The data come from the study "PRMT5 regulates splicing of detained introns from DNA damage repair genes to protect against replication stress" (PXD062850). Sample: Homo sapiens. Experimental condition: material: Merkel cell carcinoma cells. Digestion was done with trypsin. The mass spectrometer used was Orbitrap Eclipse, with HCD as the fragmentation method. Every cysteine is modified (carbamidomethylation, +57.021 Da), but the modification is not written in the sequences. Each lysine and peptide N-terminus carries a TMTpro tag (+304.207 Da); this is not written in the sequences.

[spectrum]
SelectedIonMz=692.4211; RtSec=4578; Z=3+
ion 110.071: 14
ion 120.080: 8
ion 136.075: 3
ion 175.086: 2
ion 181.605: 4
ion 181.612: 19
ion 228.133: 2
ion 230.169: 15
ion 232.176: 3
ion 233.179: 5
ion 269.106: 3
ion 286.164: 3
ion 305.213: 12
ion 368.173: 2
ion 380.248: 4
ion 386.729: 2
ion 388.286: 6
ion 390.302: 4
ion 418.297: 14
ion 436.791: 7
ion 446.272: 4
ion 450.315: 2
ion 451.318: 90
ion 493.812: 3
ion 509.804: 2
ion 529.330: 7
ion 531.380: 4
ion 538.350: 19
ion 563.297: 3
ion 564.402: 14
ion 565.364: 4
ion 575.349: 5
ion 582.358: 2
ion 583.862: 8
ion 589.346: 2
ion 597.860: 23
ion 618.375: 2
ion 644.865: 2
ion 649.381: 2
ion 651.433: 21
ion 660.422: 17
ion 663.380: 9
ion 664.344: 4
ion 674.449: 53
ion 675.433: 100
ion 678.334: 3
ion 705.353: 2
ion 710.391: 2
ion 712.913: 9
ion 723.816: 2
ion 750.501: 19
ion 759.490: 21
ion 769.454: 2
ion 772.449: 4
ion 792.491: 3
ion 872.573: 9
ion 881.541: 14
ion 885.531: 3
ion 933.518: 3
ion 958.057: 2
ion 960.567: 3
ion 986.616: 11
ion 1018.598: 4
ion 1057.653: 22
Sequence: ILEVINAHMVLSK - 0.99
Theoretical neutral mass: 2074.2470 Da; Precursor mass error: -2.6 ppm; Cleavages seen: 12 of 12; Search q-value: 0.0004; Protein's organism: Homo sapiens; Termini: one end was not made by the enzyme
Ion assignments: 110.071: Imm-H, 228.133: internal IN, 269.106: internal HM, 305.213: tag ion, 368.173: internal HMV, 390.302: a1, 418.297: b1, 451.318: y1, 509.804: y6^2, 531.380: b2, 538.350: y2, 589.346: b8-17^2, 597.860: b8^2, 651.433: y3, 660.422: b3, 663.380: b9^2, 712.913: b10^2, 750.501: y4, 759.490: b4, 769.454: b11^2, 872.573: b5, 881.541: y5, 986.616: b6, 1018.598: y6, 1057.653: b7